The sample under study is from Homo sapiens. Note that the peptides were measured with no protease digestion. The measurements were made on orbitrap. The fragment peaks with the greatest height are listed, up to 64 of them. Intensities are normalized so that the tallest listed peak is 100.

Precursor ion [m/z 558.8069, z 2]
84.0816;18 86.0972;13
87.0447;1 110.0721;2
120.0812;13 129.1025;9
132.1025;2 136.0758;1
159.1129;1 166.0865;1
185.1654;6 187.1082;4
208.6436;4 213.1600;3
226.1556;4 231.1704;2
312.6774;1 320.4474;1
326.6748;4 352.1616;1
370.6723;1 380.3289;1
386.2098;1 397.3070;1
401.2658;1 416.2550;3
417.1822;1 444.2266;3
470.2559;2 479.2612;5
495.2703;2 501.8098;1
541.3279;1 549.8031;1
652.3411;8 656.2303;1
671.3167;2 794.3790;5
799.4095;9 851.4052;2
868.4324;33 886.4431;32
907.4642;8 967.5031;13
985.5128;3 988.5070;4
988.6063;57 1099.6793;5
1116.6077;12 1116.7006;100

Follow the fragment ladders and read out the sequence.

The precursor is at m/z 558.8069, its charge is 2+, and its neutral mass is 1115.599 Da.

The y-ion series, read from the C-terminus, with a start of 19.018 (water plus a proton):
y1 132.1025: +113.0847 = L/I
y2 231.1704: +99.0679 = V
y? 988.5070: +757.3366 = a gap (residues unknown)
How far from the last y ion to MH+? 128.10 = K

b ladder as read from the N-terminus, with a proton (1.007) as the base:
b2 226.1556: +225.1483 = a mass that would fit K + P
b? 652.3411: +426.1855 = a gap (residues unknown)
b? 799.4095: +147.0684 = F
b? 886.4431: +87.0336 = S
b? 985.5128: +99.0697 = V
Subtract the last b ion from the whole peptide (MH+, less water): 113.08 = L/I

The complement of y 988.5070 lies 97.05 from b 226.1556: P

These steps get as far as KP<gap 426.1855>FSVL, leaving the gaps open. Any L could be I.

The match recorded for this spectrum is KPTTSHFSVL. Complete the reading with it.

TTSH weighs 426.186, for the gap of 426.1855.
The whole peptide comes to 1115.598 Da, against 1115.599 measured.

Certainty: almost certain
Ions assigned: y1 = 132.1025, y2 = 231.1704, y9 = 988.5070, b2 = 226.1556, b6 = 652.3411, b6^2 = 326.6748, b7 = 799.4095, b8 = 886.4431, b9 = 985.5128, y2-18 = 213.1600, b8-18 = 868.4324, b9-18 = 967.5031, precursor-18^2 = 549.8031, precursor = 1116.6077, int(PTTSHF) = 671.3167, immonium K-17 = 84.0816, immonium L/I = 86.0972, immonium H = 110.0721, immonium F = 120.0812